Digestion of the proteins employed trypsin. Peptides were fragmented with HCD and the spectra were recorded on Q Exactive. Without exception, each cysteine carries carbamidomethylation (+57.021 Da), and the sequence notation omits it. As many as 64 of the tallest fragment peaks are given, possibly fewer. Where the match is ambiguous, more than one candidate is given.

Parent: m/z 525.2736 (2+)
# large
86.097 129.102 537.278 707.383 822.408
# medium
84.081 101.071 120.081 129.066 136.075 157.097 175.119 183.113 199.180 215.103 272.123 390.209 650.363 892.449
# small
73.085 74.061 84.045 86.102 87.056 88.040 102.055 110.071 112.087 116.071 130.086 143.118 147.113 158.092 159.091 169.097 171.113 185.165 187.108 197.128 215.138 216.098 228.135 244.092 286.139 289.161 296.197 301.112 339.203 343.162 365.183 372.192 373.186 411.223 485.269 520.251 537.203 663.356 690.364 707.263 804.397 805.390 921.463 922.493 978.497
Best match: AGVDGIFTNR
Posterior probability: 0.99
Runners-up: none found
Molecular formula: C45H72N14O15
Calculated monoisotopic mass: 1048.5302 Da
Precursor mass error: +2.4 ppm
Precursor neutral mass: 1048.533 Da
Order not shown by the fragments: none
Peak identities: 74.061 (Imm-T), 86.097 (Imm-L/I), 87.056 (Imm-N), 88.040 (Imm-D), 101.071 (a2), 112.087 (Imm-R-NH3), 120.081 (Imm-F), 129.066 (b2), 129.102 (internal-GV-CO), 143.118 (internal-GI-CO), 157.097 (internal-GV), 158.092 (y1-NH3), 171.113 (internal-GI), 175.119 (y1), 187.108 (internal-VD-CO), 215.103 (internal-VD), 216.098 (internal-TN), 228.135 (b3), 272.123 (internal-GVD), 286.139 (internal-DGI), 289.161 (y2), 343.162 (b4), 373.186 (y3-NH3), 390.209 (y3), 520.251 (y4-NH3), 537.278 (y4), 650.363 (y5), 690.364 (y6-NH3), 707.383 (y6), 804.397 (y7-H2O), 805.390 (y7-NH3), 822.408 (y7), 978.497 (y9)